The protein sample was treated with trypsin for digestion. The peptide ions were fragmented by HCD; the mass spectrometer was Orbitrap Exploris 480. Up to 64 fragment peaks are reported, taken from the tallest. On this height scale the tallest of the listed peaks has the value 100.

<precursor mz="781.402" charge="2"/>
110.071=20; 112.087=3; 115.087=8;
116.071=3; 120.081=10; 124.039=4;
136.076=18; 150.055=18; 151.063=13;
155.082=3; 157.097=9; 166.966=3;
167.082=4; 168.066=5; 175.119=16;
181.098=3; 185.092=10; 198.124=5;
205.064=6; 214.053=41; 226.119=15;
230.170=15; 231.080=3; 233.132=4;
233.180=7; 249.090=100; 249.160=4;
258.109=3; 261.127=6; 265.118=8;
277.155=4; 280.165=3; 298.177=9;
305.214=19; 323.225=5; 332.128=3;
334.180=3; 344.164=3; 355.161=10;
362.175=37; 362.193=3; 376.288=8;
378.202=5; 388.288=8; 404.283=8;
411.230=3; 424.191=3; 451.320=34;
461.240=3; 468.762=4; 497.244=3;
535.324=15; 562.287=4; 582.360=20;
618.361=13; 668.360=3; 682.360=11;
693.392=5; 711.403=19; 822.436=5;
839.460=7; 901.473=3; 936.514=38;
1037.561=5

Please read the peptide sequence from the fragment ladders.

The precursor appears at m/z 781.402 with charge 2+; its neutral mass is 1560.789 Da.

Reading the y ions from the C-terminus, with water plus a proton (19.018) as the start:
y1 451.320: +432.302 = K(+304.21)
y2 582.360: +131.040 = M
y3 711.403: +129.043 = E
y4 839.460: +128.057 = Q
y5 936.514: +97.054 = P
y6 1037.561: +101.047 = T
MH+ - last y ion: 524.24 = a gap, not read here

For the b series, read from the N-terminus and start from a proton (1.007):
b2 249.090: +248.083 = a gap, perhaps M(+15.99) + T
b3 362.175: +113.085 = L/I

From b 362.175, y 1037.561 and the neutral mass: 163.07 = Y

From these steps alone: [gap 248.083]LYTPQEMK(tmtpro). L = Leu or Ile.

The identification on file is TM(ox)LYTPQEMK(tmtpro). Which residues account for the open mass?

248.083: TM(ox), 248.083 by calculation
Peptide mass: 1560.785 Da (calculated).

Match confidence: 0.99
Fragment assignments: {"136.076": "immonium Y", "185.092": "b2-CH4SO", "198.124": "internal PQ-CO", "226.119": "internal PQ", "231.080": "b2-H2O", "233.132": "internal M(ox)L-CO", "249.090": "b2", "249.160": "internal LY-CO", "258.109": "internal QE", "261.127": "internal M(ox)L", "265.118": "internal YT", "277.155": "internal LY", "298.177": "b3-CH4SO", "305.214": "intact tag", "334.180": "a3", "344.164": "b3-H2O", "355.161": "internal PQE", "362.175": "b3", "378.202": "internal LYT", "424.191": "internal M(ox)LY", "451.320": "y1", "461.240": "b4-CH4SO", "468.762": "y5++", "562.287": "b5-CH4SO", "582.360": "y2", "693.392": "y3-H2O", "711.403": "y3", "822.436": "y4-NH3", "839.460": "y4", "936.514": "y5", "1037.561": "y6"}